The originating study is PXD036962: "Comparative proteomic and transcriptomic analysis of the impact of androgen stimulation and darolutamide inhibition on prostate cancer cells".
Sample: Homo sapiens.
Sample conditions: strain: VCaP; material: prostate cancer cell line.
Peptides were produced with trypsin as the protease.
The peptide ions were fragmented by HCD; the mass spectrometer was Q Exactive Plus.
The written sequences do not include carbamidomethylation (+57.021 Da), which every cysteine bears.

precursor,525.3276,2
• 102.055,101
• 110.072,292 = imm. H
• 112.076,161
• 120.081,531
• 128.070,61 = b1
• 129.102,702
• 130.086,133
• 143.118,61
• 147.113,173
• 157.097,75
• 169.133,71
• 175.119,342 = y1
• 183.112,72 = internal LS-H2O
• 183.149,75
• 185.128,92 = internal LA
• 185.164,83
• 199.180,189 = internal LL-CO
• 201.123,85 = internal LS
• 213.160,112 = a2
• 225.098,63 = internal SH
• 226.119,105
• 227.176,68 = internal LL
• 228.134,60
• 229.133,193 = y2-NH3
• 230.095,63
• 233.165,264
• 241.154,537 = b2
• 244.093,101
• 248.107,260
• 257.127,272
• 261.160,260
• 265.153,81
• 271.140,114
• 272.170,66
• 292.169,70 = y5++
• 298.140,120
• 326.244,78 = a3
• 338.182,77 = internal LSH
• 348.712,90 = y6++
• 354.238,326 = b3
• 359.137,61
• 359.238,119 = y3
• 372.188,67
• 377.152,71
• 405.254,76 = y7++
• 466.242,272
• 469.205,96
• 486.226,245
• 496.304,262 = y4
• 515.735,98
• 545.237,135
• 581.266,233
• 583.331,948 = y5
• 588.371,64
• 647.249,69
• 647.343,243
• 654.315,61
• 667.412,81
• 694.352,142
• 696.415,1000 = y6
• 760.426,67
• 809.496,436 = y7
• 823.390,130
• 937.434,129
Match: (fo)-VLLLSHLAR
Estimated probability: 85%
Close rivals: none in contention
PTMs: formylation on the N-terminus
Calculated monoisotopic mass: 1048.6393 Da
Precursor error: +1.3 ppm
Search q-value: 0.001
From protein: Translocation protein SEC63 homolog (SEC63, Q9UGP8)
Residues: 303-311
Precursor neutral mass: 1048.641 Da